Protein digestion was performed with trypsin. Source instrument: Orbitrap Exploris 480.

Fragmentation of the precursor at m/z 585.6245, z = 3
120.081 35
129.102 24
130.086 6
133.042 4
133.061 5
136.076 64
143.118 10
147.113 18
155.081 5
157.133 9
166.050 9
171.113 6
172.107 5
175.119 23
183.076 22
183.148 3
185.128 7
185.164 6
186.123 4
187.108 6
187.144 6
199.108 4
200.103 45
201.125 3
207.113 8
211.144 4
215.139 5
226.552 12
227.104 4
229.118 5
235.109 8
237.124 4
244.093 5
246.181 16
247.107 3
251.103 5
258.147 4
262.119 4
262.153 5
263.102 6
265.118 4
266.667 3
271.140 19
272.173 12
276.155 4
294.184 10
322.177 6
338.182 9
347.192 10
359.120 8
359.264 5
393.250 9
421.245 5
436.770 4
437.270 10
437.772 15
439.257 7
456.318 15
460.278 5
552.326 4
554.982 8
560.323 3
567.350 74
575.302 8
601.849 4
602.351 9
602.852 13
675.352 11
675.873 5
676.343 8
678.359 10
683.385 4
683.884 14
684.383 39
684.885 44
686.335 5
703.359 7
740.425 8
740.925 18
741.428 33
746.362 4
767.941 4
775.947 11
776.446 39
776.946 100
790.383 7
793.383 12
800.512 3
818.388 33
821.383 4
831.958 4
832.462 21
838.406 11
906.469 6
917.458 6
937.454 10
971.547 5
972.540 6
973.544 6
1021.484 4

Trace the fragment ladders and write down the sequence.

The uncharged mass of the precursor at m/z 585.6245 (3+) is 1753.852 Da.

The y-ion series, read from the C-terminus, with a start of 19.018 (water plus a proton):
y1 147.113: +128.095 = K
y2 276.155: +129.042 = E
y3 347.192: +71.037 = A
y4 460.278: +113.086 = L/I
y5 575.302: +115.024 = D
y6 703.359: +128.057 = Q
y7 818.388: +115.029 = D
y8 917.458: +99.070 = V
Subtract the last y ion from the whole peptide (MH+): 837.40 = a stretch of undetermined residues

From the N-terminus, the b series, with one proton (1.007) as its origin:
b2 186.123: +185.116 = a gap that could be G + K
b 560.323: +374.200 = a stretch of undetermined residues
b 675.352: +115.029 = D
b 838.406: +163.054 = Y

From these steps alone: (185.116 Da)(374.200 Da)DYVDQDLAEK. I and L are not distinguished.

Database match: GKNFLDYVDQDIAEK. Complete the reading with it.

- GK: calculated 185.116, observed 185.116
- NFL: calculated 374.195, observed 374.200
Peptide mass: 1753.852 Da (calculated).

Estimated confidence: 99%
Assigned peaks:
| m/z | ion |
|---|---|
| 120.081 | immonium F |
| 129.102 | y1-H2O |
| 130.086 | y1-NH3 |
| 136.076 | immonium Y |
| 147.113 | y1 |
| 186.123 | b2 |
| 258.147 | y2-H2O |
| 272.173 | a3 |
| 276.155 | y2 |
| 338.182 | b6^2 |
| 347.192 | y3 |
| 359.120 | int(DQD) |
| 460.278 | y4 |
| 560.323 | b5 |
| 575.302 | y5 |
| 675.352 | b6 |
| 686.335 | y6-NH3 |
| 703.359 | y6 |
| 818.388 | y7 |
| 821.383 | b7-NH3 |
| 838.406 | b7 |
| 917.458 | y8 |